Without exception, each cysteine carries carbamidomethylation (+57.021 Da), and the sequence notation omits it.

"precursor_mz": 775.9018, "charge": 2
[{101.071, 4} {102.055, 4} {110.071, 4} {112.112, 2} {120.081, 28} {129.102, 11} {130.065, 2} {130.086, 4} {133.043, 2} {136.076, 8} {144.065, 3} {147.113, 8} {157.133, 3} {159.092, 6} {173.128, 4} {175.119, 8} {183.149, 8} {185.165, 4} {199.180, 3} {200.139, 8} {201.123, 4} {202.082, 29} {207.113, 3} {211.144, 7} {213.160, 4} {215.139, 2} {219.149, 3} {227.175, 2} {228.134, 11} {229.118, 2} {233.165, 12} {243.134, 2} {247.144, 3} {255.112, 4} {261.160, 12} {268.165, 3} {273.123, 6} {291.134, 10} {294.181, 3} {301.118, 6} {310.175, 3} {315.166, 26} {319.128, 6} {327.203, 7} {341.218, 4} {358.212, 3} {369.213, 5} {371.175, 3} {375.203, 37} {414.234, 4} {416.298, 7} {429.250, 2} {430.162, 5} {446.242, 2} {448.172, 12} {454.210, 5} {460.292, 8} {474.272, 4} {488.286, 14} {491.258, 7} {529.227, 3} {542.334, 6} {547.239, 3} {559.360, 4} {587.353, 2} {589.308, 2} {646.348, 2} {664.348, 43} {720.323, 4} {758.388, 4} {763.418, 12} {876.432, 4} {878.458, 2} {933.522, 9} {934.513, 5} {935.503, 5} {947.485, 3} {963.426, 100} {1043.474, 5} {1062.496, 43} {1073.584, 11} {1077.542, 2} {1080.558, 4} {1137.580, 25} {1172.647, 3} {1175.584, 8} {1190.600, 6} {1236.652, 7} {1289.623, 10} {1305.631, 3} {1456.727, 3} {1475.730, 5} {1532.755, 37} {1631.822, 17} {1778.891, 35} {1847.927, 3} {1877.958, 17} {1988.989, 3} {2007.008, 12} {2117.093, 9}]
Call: SNLVGM[Oxidation]GIVPLCFK
Chance of being right: 90%
Precursor mass error: -6.8 ppm
Bond coverage: 10 of 13
Observed mass: 1549.789 Da
Residues the ladder does not order: S1-N2, G7-I8, P10-L11
Peak identities:
- 147.11: y1
- 294.18: y2
- 454.21: y3
- 664.35: y5
- 763.42: y6
- 933.52: y8
- 1080.56: y9
- 1137.58: y10
- 1236.65: y11
- 202.08: b2
- 315.17: b3
- 414.23: b4
- 129.10: y1-H2O
- 130.09: y1-NH3
- 1073.58: y10-CH4SO
- 1172.65: y11-CH4SO
- 327.20: int NLV
- 371.18: int PLC
- 120.08: immonium F
- 133.04: immonium C(cam)

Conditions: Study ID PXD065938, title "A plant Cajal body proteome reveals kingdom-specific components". The biological source of the sample is Nicotiana benthamiana. The sample: material: leaf nuclear fractions and isolated Cajal bodies; extract: fluorescence-activated sorted nuclei and particles, crosslink reversed; method: label-free, Orbitrap Exploris 480, top20 HCD; pooled peak list. The peptides result from digestion with trypsin. Fragment peaks have been charge-reduced to 1+ wherever their charge could be determined.